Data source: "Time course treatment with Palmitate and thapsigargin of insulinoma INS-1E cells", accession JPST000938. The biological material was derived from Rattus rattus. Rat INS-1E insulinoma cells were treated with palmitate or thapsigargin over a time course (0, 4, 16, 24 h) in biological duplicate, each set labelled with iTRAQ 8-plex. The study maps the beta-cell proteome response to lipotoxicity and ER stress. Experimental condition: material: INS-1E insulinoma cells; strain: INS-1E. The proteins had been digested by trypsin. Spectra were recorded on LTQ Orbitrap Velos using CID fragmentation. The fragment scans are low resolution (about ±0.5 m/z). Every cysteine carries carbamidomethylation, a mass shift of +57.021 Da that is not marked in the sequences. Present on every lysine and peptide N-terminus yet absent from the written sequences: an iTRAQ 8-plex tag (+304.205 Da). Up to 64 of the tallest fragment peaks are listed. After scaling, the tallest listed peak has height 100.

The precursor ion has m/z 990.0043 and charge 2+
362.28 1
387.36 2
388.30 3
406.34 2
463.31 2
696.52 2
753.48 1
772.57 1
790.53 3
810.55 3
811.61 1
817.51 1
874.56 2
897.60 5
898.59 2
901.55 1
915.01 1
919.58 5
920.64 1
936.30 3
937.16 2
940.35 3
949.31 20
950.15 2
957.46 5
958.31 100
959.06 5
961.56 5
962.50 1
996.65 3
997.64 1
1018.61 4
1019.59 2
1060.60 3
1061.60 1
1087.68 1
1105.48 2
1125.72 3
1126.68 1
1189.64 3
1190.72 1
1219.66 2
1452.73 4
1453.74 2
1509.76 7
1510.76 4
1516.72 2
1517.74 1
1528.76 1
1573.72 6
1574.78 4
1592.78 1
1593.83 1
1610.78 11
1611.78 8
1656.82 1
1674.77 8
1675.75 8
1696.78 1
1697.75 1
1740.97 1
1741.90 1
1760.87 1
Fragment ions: [(387.36, "y3 +VLR"), (817.51, "y7"), (874.56, "y8 +G"), (961.56, "y9 +S"), (1060.60, "y10 +V"), (1189.64, "y11 +E"), (1516.72, "y14 +PTE"), (1573.72, "y15 +G"), (463.31, "b2 +TG"), (790.53, "b5 +PTE"), (919.58, "b6 +E"), (1018.61, "b7 +V"), (1219.66, "b10 +SGG"), (1592.78, "b13 +PM(ox)E"), (1674.77, "b14-NH3"), (920.64, "b6 iso1"), (962.50, "y9 iso1"), (1019.59, "b7 iso1"), (1061.60, "y10 iso1"), (1190.72, "y11 iso1"), (1517.74, "y14 iso1"), (1593.83, "b13 iso1"), (1675.75, "b14-NH3 iso1")]
Best match: TGPTEEVSGGPM(ox)EVLR
ID confidence: probable
Modified residues: oxidation on M12
Molecular formula: C76[13C]7H139N22[15N]O30S
Monoisotopic mass: 1977.9984 Da
Precursor error: -2.2 ppm
Source protein: Family with sequence similarity 83, member H (Fam83h, A0A0G2K8J4)
Order not shown by the fragments: P3-E5, P11-E13, V14-R16